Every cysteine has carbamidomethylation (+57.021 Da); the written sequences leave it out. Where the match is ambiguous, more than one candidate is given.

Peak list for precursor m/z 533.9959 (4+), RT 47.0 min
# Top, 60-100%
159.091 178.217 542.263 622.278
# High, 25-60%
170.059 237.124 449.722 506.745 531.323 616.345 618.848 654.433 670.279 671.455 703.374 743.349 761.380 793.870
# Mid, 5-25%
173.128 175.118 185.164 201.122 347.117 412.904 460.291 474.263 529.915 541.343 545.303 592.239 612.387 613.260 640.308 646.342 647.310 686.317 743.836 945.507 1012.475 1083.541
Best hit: WCTVTK[GG]CAGGHDDATLAR (confidence 99%)
Modified residues: a diglycine remnant of ubiquitin on K6
Elemental formula: C87H137N29O30S2
Error: +0.8 ppm
Matched intensity: 51%
Backbone bonds with an ion: 13 of 17
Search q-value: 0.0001
Measured neutral mass: 2131.954 Da
Annotation: 159.091 Imm-W; 173.128 TV-CO internal; 175.118 y1+; 201.122 TV internal; 347.117 b2+; 449.722 y8++; 460.291 y4+; 506.745 y10++; 531.323 y5+; 542.263 y11++; 592.239 b15+++; 622.278 y12++; 646.342 y6+; 743.349 y13++; 761.380 y7+; 793.870 y14++; 1012.475 y10+

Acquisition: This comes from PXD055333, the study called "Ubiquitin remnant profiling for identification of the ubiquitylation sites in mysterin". Species: Homo sapiens. Sample conditions: strain: HEK293T; material: cells; genotype: mysterin RING finger and RZ finger mutant (H4014N/H4509A) overexpression; extract: K-ε-GG ubiquitin remnant peptide enrichment. The peptides result from digestion with trypsin. Note that the data were acquired on Orbitrap Fusion Lumos with HCD fragmentation.